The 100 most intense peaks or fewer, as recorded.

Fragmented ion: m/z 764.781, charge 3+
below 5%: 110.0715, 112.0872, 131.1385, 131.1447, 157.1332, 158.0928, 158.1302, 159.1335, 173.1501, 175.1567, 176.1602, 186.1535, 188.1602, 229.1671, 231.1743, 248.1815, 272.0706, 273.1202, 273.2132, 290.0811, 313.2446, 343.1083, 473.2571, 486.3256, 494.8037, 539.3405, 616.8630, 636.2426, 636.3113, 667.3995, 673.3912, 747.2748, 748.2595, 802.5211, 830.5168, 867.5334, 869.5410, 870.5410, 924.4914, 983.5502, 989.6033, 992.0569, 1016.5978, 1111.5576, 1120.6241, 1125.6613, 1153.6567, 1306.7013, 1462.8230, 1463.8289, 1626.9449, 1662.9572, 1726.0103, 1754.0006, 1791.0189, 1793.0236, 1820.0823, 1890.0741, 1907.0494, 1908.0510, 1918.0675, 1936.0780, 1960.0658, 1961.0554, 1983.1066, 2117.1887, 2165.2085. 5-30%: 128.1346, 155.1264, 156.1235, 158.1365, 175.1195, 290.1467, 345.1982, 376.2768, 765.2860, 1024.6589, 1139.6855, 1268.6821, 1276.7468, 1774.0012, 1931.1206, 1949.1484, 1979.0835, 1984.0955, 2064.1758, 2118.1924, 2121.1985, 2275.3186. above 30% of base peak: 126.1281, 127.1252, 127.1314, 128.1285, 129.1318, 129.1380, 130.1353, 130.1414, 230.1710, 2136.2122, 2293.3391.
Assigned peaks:
* 376.2768 = y1 +K[TMT6plex]
* 539.3405 = y2 +Y
* 667.3995 = y3 +Q
* 1024.6589 = y4 +K[TMT6plex]
* 1139.6855 = y5 +D
* 1276.7468 = y6 +H
* 1462.8230 = y7 +W
* 1820.0823 = y8 +K[TMT6plex]
* 345.1982 = b1 +[TMT6plex]-D
* 473.2571 = b2 +Q
* 830.5168 = b3 +K[TMT6plex]
* 1016.5978 = b4 +W
* 1153.6567 = b5 +H
* 1268.6821 = b6 +D
* 1754.0006 = b8 +K[TMT6plex]Q
* 1931.1206 = y9-NH3
* 802.5211 = a3
* 1125.6613 = a5
* 1726.0103 = a8
* 110.0715 = imm H
* 230.1710 = intact tag
* 126.1281 = reporter ion
* 127.1252 = reporter ion
* 127.1314 = reporter ion
* 128.1285 = reporter ion
* 128.1346 = reporter ion
* 129.1318 = reporter ion
* 129.1380 = reporter ion
* 130.1353 = reporter ion
* 130.1414 = reporter ion
* 131.1385 = reporter ion
* 131.1447 = reporter ion
* 231.1743 = intact tag 13C
Putative peptide: [TMT6plex]-DQK[TMT6plex]WHDK[TMT6plex]QYK[TMT6plex] (99%)
Molecular formula: C94[13C]16H170N22[15N]4O26; Monoisotopic mass: 2291.3198 Da; Intensity explained: 56%; Bonds covered: 9 of 9; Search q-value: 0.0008; From protein: Small ribosomal subunit protein uS12 (RPS23, P62266); Location: 19-28; Organism: Homo sapiens; Measured neutral mass: 2291.321 Da; Stretches of unproven order: none

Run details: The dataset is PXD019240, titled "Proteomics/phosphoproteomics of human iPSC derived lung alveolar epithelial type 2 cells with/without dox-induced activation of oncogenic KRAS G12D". Sample from Homo sapiens. Conditions of this sample: strain: iPSC line with NKX2-1 GFP and SFTPC tdTomato reporters; material: iPSC-derived alveolar epithelial type 2 cells; genotype: doxycycline-inducible KRAS G12D in AAVS1; extract: whole proteome; tmt mix: doxycycline vs vehicle. Digestion of the proteins employed trypsin. Recorded on Q Exactive HF-X. Processing: isotope clusters collapsed and converted to charge 1; other peaks left as measured.